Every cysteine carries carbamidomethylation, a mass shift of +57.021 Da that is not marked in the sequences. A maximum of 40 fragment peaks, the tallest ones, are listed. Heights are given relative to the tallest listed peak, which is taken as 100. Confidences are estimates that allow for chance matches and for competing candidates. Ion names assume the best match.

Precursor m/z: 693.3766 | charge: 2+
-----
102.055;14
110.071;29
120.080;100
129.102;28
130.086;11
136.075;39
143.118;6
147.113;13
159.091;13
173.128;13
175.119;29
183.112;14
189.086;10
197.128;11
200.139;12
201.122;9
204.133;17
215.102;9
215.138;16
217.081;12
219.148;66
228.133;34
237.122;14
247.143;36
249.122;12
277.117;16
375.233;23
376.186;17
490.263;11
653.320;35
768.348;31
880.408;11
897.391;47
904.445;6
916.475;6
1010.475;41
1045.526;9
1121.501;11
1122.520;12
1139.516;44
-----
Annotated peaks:
ion	m/z
y1 +K	147.113
y2 +G	204.133
y8	916.475
y9 +E	1045.526
b2 +IN	228.133
y1-18	129.102
y1-17	130.086
a2	200.139
imm E	102.055
imm W	159.091
Ranked matches: {"INIEDGQWIIGK": "90%"}
Molecular formula: C63H100N16O19
Monoisotopic mass: 1384.7351 Da
Error: +2.6 ppm
Intensity explained: 18%
Backbone bonds with an ion: 5 of 11
Species: Mytilus edulis
Measured neutral mass: 1384.739 Da
Stretches of unproven order: I1-N2, D5-I10
Probably co-isolated: VFELEDYDSLR (2+, m/z 693.33): y1 175.119, b2 247.143, y3 375.233, b3 376.186, y4 490.263, y5 653.320, y6 768.348, y7 897.391, y8 1010.475, y9 1139.516

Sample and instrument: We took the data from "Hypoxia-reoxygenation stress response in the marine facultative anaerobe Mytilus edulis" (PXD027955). Organism(s): Mytilus edulis. Conditions of this sample: material: digestive gland mitochondria; extract: phosphoprotein enrichment; treatment: normoxic control. The digest was prepared with trypsin. Instrument used: Q Exactive.